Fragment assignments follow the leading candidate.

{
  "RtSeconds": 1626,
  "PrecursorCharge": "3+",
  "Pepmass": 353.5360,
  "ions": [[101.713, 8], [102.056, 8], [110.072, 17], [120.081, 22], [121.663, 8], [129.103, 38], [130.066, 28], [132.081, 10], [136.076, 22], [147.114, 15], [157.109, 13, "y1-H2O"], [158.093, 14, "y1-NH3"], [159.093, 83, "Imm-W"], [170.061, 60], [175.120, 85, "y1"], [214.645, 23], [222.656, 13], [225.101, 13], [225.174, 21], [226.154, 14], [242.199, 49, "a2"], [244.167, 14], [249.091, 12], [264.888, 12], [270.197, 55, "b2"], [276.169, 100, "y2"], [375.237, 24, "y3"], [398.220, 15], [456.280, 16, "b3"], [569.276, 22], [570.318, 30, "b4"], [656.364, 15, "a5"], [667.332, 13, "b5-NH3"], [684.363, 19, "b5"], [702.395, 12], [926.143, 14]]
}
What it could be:
1) RIWNNVTR (99%)
Modified residues: none | Elemental formula: C46H75N17O12 | Calculated monoisotopic mass: 1057.5781 Da | Matched intensity: 55% | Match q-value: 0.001 | Protein match: Valine--tRNA ligase (VARS1, P26640) | Location: 182-189 | Protein's organism: Homo sapiens | Neutral mass: 1057.586 Da | Order taken from the database: R1-I2

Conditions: The sample under study is from Homo sapiens. Experimental condition: strain: RKO; material: cell lysate; health: colorectal cancer; treatment: glyceraldehyde 3-phosphate. Protein digestion was performed with trypsin. These are HCD spectra acquired on Orbitrap Fusion Lumos.